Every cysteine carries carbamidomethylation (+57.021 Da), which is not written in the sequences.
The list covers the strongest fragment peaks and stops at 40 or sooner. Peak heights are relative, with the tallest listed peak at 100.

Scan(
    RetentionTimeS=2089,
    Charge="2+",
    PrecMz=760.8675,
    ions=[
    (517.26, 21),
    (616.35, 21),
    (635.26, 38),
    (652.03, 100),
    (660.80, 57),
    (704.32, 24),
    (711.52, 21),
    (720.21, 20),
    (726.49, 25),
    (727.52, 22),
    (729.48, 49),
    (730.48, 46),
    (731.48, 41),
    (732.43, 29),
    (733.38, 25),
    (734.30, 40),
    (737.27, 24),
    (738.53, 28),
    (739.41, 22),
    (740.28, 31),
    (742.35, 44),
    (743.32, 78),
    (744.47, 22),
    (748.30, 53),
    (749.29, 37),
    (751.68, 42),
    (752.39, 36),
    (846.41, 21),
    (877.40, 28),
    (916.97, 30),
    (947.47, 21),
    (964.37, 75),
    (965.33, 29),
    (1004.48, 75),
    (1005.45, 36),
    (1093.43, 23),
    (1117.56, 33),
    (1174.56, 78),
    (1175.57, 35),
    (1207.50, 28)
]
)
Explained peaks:
616.35 a6
635.26 y6
660.80 y12 2+
711.52 y13 2+
748.30 y7
751.68 precursor-H2O 2+
877.40 y8
947.47 y9-NH3
964.37 y9
965.33 y9 M+1
1093.43 y10
1117.56 b10
1174.56 b11
1175.57 b11 M+1
1207.50 y11
Hits:
#1 VTLNESELCAGAEK	99%
Molecular formula: C62H105N17O25S
Matched intensity: 39%
Backbone bonds with an ion: 10 of 13
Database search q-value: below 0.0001
Protein match: Hepatocyte growth factor (Hgf, Q08048)
Protein positions: 653-666
Taxon: Mus musculus
Order taken from the database: C9-A10, A12-K14

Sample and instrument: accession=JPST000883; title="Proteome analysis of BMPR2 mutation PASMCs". The analysed material came from Mus musculus. Recorded for this sample: material: pulmonary artery smooth muscle cells; genotype: BMPR2 mutant, PERK conditional knockout; treatment: hypoxia. Protein digestion was performed with trypsin. The experiment used Orbitrap Fusion ETD as its mass spectrometer. Fragments were measured at unit resolution, so match them within 0.5 m/z.